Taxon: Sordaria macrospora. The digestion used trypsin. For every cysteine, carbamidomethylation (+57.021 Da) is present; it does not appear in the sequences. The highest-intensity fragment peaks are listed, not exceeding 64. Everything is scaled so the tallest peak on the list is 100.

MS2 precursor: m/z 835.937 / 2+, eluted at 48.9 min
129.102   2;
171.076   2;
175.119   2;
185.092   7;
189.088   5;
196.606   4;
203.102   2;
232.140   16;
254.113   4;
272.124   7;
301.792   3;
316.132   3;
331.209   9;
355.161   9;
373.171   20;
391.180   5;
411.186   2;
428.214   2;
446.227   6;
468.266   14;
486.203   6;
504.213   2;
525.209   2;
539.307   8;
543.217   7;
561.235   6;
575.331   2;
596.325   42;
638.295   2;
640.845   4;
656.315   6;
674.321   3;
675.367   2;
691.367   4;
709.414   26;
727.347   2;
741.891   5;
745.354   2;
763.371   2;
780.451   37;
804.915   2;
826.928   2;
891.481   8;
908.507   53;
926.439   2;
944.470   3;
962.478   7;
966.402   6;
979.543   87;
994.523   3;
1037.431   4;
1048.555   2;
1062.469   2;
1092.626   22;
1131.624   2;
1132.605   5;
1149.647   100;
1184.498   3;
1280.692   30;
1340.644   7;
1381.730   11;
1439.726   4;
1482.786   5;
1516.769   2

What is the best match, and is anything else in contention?
STTTMGLAQALGAHVGR - confident, 99%

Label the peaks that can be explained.
171.076: b2-H2O | 175.119: y1 | 185.092: TT-H2O internal | 189.088: b2 | 203.102: TT internal | 232.140: y2 | 272.124: b3-H2O | 331.209: y3 | 373.171: b4-H2O | 391.180: b4 | 468.266: y4 | 504.213: b5-H2O | 539.307: y5 | 561.235: b6-H2O | 575.331: y12++ | 596.325: y6 | 640.845: y13++ | 674.321: b7-H2O | 691.367: y14++ | 709.414: y7 | 741.891: y15++ | 745.354: b8-H2O | 763.371: b8 | 780.451: y8 | 826.928: precursor-H2O++ | 891.481: y9-NH3 | 908.507: y9 | 962.478: b10 | 979.543: y10 | 1092.626: y11 | 1132.605: y12-NH3 | 1149.647: y12 | 1280.692: y13 | 1340.644: b14 | 1381.730: y14 | 1439.726: b15 | 1482.786: y15